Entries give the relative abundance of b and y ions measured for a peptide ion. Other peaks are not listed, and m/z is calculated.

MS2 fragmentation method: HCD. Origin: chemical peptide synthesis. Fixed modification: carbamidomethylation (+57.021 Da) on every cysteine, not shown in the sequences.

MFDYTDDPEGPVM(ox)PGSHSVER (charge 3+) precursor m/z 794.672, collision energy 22
175.119[4.26] = y_1
279.116[32.89] = b_2
394.143[37.35] = b_3
434.717[15.56] = y_8^2+
490.262[2.85] = y_4
508.235[6.34] = y_9^2+
557.206[9.30] = b_4
606.296[9.69] = y_11^2+
634.806[17.22] = y_12^2+
658.254[6.79] = b_5
699.328[4.53] = y_13^2+
747.854[100.00] = y_14^2+
771.374[2.48] = y_7
805.367[25.73] = y_15^2+
862.881[38.16] = y_16^2+
868.427[19.58] = y_8
888.308[16.42] = b_7
913.405[52.05] = y_17^2+
994.936[26.73] = y_18^2+
1015.463[4.74] = y_9
1052.450[63.18] = y_19^2+
1114.403[3.56] = b_9
1125.984[12.03] = y_20^2+
1171.425[2.24] = b_10
1268.605[1.91] = y_12

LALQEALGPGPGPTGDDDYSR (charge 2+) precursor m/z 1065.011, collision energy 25
175.119[6.79] = y_1
185.128[8.87] = b_2
262.151[8.40] = y_2
298.213[6.79] = b_3
425.214[12.32] = y_3
426.271[12.29] = b_4
540.241[7.15] = y_4
555.314[20.56] = b_5
626.351[45.36] = b_6
655.268[8.89] = y_5
667.286[11.95] = y_13^2+
695.797[7.13] = y_14^2+
739.435[29.44] = b_7
752.339[7.82] = y_15^2+
796.456[26.37] = b_8
827.317[10.93] = y_7
852.379[7.03] = y_17^2+
916.408[8.99] = y_18^2+
950.531[10.22] = b_10
1025.417[10.13] = y_9
1179.491[29.59] = y_11
1333.566[100.00] = y_13
1390.587[99.61] = y_14
1503.671[25.15] = y_15
1574.708[10.93] = y_16

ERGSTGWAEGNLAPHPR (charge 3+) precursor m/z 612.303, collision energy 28
175.119[2.04] = y_1
205.119[2.38] = y_3^2+
253.645[22.84] = y_4^2+
272.172[23.71] = y_2
289.164[7.32] = y_5^2+
343.172[0.42] = b_3
345.706[3.08] = y_6^2+
387.680[6.99] = b_7^2+
402.727[3.83] = y_7^2+
423.199[9.97] = b_8^2+
430.204[0.66] = b_4
431.238[9.15] = y_8^2+
487.720[8.63] = b_9^2+
495.759[5.08] = y_9^2+
506.283[100.00] = y_4
516.231[6.28] = b_10^2+
531.278[6.03] = y_10^2+
573.252[19.29] = b_11^2+
577.320[55.91] = y_5
588.274[12.94] = b_6
629.794[28.05] = b_12^2+
665.313[5.64] = b_13^2+
690.405[17.02] = y_6
774.353[31.23] = b_7
782.369[8.90] = b_15^2+
804.448[10.28] = y_7
845.390[27.93] = b_8
861.469[25.20] = y_8
974.433[14.61] = b_9
990.512[10.54] = y_9
1031.454[7.46] = b_10
1061.549[4.97] = y_10
1145.497[18.37] = b_11
1258.581[3.01] = b_12
1329.618[7.16] = b_13

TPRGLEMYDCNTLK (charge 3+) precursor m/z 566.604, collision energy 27
147.113[15.98] = y_1
199.108[1.52] = b_2
260.197[6.20] = y_2
263.161[3.00] = b_5^2+
318.163[2.84] = y_5^2+
327.682[19.51] = b_6^2+
361.245[3.78] = y_3
375.676[5.41] = y_6^2+
393.202[9.30] = b_7^2+
457.208[20.81] = y_7^2+
474.734[3.19] = b_8^2+
475.287[8.18] = y_4
522.728[6.70] = y_8^2+
525.314[15.52] = b_5
532.247[6.70] = b_9^2+
635.318[41.80] = y_5
654.357[98.73] = b_6
750.345[100.00] = y_6
750.353[100.00] = y_12^2+
785.397[78.12] = b_7
798.879[5.40] = y_13^2+
913.408[63.38] = y_7
948.461[7.03] = b_8
1044.449[13.44] = y_8
1063.488[2.70] = b_9

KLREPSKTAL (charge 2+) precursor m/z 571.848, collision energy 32
132.102[7.78] = y_1
203.139[15.42] = y_2
304.187[5.29] = y_3
398.287[8.19] = b_3
420.259[58.98] = b_7^2+
432.282[5.22] = y_4
470.782[62.11] = b_8^2+
506.301[100.00] = b_9^2+
527.330[15.72] = b_4
616.366[4.90] = y_6
624.383[3.25] = b_5
711.415[15.42] = b_6
839.510[69.38] = b_7
901.510[7.90] = y_8
940.557[4.99] = b_8
1014.594[6.15] = y_9